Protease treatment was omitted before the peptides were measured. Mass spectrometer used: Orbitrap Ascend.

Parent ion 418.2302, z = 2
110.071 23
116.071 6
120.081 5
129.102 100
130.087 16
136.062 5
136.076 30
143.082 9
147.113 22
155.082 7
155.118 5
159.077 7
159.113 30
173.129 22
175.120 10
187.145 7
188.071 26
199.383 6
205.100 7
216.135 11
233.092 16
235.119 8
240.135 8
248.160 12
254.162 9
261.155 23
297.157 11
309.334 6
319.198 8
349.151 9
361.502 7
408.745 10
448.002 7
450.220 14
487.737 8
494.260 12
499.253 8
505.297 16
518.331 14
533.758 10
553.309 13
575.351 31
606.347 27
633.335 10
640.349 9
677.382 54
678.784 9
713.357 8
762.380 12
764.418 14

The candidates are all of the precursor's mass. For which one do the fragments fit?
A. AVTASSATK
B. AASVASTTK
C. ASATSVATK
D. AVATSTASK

(C)

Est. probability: 0.99
Annotation:
  129.102 y1-H2O
  130.087 y1-NH3
  147.113 y1
  159.077 b2
  248.160 y2
  319.198 y3
  499.253 b6-H2O
  505.297 y5
  606.347 y6
  677.382 y7
  764.418 y8